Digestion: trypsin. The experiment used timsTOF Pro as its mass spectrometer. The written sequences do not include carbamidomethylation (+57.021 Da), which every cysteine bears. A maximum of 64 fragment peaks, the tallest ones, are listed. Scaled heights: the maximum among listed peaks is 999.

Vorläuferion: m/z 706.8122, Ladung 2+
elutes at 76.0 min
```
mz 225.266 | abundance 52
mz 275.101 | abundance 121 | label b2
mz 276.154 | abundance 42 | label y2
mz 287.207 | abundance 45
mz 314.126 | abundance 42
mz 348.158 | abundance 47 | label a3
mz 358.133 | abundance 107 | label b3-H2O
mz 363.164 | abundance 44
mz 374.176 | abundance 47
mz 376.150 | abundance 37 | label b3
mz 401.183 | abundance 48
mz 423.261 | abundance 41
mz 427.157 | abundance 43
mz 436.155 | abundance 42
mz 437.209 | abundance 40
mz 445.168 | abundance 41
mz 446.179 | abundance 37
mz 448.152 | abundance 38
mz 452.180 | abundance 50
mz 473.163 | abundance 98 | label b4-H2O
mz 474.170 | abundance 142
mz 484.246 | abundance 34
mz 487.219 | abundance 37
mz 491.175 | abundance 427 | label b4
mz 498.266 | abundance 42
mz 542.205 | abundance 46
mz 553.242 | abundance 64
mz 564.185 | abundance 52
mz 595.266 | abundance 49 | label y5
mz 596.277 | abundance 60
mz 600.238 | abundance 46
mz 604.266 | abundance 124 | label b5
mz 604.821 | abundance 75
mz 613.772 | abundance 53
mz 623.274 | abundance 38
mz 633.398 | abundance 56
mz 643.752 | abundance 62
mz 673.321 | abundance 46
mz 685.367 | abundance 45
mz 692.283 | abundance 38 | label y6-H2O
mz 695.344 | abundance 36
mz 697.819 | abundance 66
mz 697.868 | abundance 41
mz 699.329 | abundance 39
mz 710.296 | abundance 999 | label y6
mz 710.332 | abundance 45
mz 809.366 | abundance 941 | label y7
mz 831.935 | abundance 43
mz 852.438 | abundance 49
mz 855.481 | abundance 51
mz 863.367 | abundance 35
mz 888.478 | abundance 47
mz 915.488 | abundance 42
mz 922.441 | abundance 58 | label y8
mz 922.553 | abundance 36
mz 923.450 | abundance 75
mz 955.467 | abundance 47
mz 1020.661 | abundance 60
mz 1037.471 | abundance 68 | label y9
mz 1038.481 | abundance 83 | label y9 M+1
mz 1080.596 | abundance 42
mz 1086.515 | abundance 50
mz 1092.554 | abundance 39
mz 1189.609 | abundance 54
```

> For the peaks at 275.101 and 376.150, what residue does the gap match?
The step is 101.049; threonine (T) has residue mass 101.048 and matches it.

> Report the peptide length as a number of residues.
The peptide is 12 residues long.

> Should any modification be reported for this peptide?
Yes, the peptide carries cyclisation to pyroglutamate on the N-terminus.

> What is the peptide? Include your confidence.
(pyro)-QYTDLVDGFDEK (firm, 99%)